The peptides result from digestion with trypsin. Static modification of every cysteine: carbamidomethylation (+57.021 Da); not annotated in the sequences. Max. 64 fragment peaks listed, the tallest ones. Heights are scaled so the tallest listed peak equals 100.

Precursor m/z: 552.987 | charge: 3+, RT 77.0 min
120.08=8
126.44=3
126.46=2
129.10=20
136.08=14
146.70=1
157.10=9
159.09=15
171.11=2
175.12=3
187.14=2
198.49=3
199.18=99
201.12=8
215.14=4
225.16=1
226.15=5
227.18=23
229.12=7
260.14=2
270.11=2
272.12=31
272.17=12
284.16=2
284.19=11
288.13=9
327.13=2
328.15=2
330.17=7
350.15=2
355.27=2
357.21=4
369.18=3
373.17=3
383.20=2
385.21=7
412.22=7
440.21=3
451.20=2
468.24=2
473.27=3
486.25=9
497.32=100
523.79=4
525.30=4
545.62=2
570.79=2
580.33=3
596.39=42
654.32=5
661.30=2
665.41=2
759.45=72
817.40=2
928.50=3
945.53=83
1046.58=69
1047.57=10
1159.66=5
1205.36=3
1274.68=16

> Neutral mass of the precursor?
1655.939 Da, from (m/z − 1.00728) × 3.

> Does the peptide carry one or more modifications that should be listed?
None to report.

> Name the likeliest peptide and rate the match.
  LLGVDLTWYVPKPR	secure, 99%

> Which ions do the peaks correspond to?
ion	m/z
internal-GV-CO	129.10
immonium Y	136.08
internal-GV	157.10
immonium W	159.09
internal-LG	171.11
y1	175.12
internal-LT-CO	187.14
a2	199.18
internal-DL-CO	201.12
internal-LT	215.14
internal-PK	226.15
b2	227.18
internal-DL	229.12
internal-TW-CO	260.14
internal-GVD	272.12
y2	272.17
b3	284.19
internal-TW	288.13
internal-DLT	330.17
internal-WY	350.15
internal-LGVD	385.21
internal-TWY	451.20
y7 2+	473.27
y4	497.32
y8 2+	523.79
y9 2+	580.33
y5	596.39
y6	759.45
y7-NH3	928.50
y7	945.53
y8	1046.58
y9	1159.66
y10	1274.68

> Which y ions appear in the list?
y1, y2, y4, y5, y6, y7, y8, y9 and y10.